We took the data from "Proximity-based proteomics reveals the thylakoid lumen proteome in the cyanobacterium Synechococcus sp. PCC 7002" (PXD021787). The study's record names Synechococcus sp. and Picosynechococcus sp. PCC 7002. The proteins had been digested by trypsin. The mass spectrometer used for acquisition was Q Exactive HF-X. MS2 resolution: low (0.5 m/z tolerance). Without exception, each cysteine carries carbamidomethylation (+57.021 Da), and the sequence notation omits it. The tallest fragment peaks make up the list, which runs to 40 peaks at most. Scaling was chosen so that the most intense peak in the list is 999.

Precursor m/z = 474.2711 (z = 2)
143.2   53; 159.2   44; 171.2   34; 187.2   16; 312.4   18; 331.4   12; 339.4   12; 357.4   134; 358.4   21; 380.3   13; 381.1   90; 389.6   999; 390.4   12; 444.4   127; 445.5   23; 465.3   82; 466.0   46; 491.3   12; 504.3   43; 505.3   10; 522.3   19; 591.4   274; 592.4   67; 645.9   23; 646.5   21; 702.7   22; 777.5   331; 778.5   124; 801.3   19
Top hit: GLWFSPLK
Estimated probability: 99%
Chemical formula: C48H70N10O10; Calculated monoisotopic mass: 946.5276 Da; Mass error: +0.0 ppm; Explained intensity: 84%; Cleavages seen: 2 of 7; From protein: Argininosuccinate synthase (argG, B1XN65); Observed mass: 946.528 Da; Stretches of unproven order: G1-L2, W3-F4, S5-K8
Assigned peaks: 444.4 is y4 | 777.5 is y6 | 389.6 is y6++ | 171.2 is b2 | 504.3 is b4 | 143.2 is a2 | 357.4 is y3 or b3 | 591.4 is y5 or b5 | 465.3 is precursor-H2O++ | 159.2 is Imm-W | 445.5 is y4 M+1 | 505.3 is b4 M+1 | 778.5 is y6 M+1